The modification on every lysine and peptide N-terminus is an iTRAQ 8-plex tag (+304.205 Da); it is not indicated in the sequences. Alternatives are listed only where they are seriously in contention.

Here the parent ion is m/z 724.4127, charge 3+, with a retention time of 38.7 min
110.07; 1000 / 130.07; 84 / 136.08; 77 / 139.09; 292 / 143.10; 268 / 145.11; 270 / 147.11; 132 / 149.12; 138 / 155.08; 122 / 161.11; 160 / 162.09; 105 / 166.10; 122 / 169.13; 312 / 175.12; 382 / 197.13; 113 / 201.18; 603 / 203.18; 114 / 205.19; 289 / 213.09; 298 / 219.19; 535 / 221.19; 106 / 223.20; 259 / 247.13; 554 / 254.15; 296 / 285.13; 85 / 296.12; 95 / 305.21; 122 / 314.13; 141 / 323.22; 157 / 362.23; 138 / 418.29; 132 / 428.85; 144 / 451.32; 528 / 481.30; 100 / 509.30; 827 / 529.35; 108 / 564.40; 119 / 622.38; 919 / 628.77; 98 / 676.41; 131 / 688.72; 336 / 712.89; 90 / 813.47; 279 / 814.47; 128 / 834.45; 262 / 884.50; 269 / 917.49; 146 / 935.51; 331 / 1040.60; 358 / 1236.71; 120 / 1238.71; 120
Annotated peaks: 110.07 (imm. H), 169.13 (internal PV-CO), 175.12 (y1), 197.13 (internal PV), 213.09 (internal PD), 254.15 (internal PVG), 285.13 (internal HF), 296.12 (internal PDT-H2O), 305.21 (intact tag), 314.13 (internal PDT), 362.23 (b1), 481.30 (a2), 509.30 (b2), 529.35 (y4), 622.38 (b3), 676.41 (y5), 813.47 (y6), 834.45 (b5), 884.50 (y7), 917.49 (b6-H2O), 935.51 (b6), 1040.60 (y9), 1236.71 (y11)
Assignment: GFIPDTPVGVAHFLLQR (0.99)
Mods: only the fixed ones | Elemental formula: C95[13C]7H159N26[15N]O25 | Theoretical neutral mass: 2170.2206 Da | Measured neutral mass: 2170.216 Da | Residues whose order the peaks leave open: P4-D5, P7-V8, G9-V10, L14-Q16

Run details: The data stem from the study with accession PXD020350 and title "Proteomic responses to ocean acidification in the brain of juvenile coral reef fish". The sample originates from Acanthochromis polyacanthus. Sample conditions: material: whole brain; time: juvenile, 5 weeks old; extract: protein, tryptic peptides, SCX fractionated; mixed channels: control and elevated CO2 (short-term, long-term, inter-generational) for sensitive and tolerant parental phenotypes. Digestion of the proteins employed trypsin. Run on Q Exactive HF.